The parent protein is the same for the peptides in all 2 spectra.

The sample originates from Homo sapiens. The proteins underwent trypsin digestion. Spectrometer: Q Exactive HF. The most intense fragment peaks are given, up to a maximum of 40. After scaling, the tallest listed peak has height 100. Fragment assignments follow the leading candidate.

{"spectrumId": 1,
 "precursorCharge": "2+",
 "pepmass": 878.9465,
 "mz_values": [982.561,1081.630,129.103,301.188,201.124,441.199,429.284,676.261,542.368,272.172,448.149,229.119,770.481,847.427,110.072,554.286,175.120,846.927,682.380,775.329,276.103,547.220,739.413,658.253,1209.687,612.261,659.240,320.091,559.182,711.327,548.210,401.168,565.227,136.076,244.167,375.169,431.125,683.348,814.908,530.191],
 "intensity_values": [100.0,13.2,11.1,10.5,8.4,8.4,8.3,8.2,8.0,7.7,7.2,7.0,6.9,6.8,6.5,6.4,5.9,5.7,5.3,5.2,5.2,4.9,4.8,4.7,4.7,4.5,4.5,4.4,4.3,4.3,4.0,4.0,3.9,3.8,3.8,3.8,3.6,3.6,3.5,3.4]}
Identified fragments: y1-H2O 129.103, a2 201.124, b2 229.119, y2 244.167, internal M(+15.99)Q 276.103, y3 301.188, internal GDM(+15.99) 320.091, internal M(+15.99)QV 375.169, b4 401.168, y4 429.284, internal PDLD 441.199, internal GDM(+15.99)Q 448.149, b5-H2O 530.191, y5 542.368, b5 548.210, internal PDLDI 554.286, b6-CH4SO 612.261, b6-H2O 658.253, b6-NH3 659.240, b6 676.261, internal PDLDIK 682.380, y7 770.481, b7 775.329, y9 982.561, y10 1081.630, y11 1209.687
Top candidate: VEGDM(+15.99)QVPDLDIKGPK
Est. probability: 0.99
Alternative assignments: -

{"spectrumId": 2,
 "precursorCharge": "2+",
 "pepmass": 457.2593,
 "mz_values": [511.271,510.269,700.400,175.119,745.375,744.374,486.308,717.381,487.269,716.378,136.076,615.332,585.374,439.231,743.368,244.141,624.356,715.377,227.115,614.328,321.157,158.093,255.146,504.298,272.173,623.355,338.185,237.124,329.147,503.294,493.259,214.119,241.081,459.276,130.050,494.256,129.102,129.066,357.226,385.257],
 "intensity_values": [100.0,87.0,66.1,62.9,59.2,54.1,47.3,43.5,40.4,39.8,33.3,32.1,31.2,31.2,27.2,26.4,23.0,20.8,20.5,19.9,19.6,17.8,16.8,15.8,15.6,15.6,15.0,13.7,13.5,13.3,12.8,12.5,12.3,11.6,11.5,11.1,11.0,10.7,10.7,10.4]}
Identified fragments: y1-NH3 158.093, y1 175.119, b3 214.119, y2-NH3 255.146, y2 272.173, b4 329.147, y3 385.257, y4 486.308, y5 585.374, y6 700.400
Top candidate: GGVDVTLPR
Est. probability: 0.99
Alternative assignments: -

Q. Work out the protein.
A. Neuroblast differentiation-associated protein AHNAK (AHNAK, Q09666).